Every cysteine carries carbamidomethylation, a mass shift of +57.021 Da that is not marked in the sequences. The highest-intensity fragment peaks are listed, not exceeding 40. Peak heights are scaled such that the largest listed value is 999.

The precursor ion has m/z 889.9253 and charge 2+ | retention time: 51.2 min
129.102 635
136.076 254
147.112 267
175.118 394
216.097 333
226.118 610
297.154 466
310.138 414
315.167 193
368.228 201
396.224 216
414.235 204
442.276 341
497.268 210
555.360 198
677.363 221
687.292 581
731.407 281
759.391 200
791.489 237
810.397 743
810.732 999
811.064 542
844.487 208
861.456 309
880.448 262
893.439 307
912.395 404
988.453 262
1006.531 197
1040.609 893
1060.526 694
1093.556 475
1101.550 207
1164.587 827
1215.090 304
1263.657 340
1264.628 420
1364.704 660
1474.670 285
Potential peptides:
1) SM[+15.9949]DSSSQPVLSALGQQK, highly likely, 90%
Mods: oxidation on M2
Molecular formula: C72H123N21O29S
Calculated monoisotopic mass: 1777.8516 Da
Backbone bonds with an ion: 4 of 16
Observed mass: 1777.836 Da
Assignments: y10 1040.609; y1-H2O 129.102; y7 731.407; y1 147.112; y8 844.487; y8-NH3++ 414.235
Probably co-isolated: AGVSVTVASITDKECIK/2 at m/z 889.47, with b4 315.167; y5 677.363; y7 893.439; y9 1093.556; y10 1164.587; y11 1263.657; y12 1364.704

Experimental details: Sample origin: Nasonia vitripennis. The protease used was trypsin. Instrument for these spectra: Q Exactive HF.